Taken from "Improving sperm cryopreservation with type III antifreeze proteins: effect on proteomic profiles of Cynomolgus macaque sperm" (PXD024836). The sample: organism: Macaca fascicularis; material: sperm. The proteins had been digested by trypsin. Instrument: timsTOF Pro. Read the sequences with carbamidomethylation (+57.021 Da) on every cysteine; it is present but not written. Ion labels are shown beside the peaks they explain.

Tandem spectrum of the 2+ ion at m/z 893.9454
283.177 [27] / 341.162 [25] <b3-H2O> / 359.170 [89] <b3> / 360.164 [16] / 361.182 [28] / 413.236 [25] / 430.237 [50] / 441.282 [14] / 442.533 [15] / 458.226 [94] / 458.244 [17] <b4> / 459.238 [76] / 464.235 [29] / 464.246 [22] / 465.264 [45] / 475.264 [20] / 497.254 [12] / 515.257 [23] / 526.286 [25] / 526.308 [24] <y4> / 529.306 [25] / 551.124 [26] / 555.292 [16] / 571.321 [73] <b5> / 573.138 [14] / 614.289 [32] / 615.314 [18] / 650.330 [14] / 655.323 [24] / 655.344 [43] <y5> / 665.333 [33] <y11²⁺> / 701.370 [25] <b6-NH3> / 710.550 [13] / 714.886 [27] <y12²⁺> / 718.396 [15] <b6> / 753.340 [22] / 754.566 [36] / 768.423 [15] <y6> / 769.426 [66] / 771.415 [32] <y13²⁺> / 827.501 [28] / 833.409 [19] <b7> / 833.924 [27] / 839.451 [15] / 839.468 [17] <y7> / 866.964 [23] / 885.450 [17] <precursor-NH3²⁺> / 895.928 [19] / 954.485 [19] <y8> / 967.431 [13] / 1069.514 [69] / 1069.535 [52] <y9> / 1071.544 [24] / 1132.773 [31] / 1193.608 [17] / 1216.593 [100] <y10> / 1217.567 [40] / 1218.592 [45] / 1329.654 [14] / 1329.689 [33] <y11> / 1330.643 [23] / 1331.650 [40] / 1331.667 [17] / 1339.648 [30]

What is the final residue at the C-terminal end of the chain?
R = arginine.

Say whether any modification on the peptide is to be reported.
No modifications to list.

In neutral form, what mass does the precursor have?
Using (m/z − 1.00728) × 2, the mass is 1785.876 Da.

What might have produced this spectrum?
MNLVLFDDALEHLTR
Conf.: 0.90

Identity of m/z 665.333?
m/z 665.333 is labelled y11²⁺, which refers to the last 11 residues (LFDDALEHLTR), charge 2+.

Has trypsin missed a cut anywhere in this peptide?
There are none.

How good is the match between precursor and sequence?
Calculated m/z: 893.9615; error: -18.0 ppm.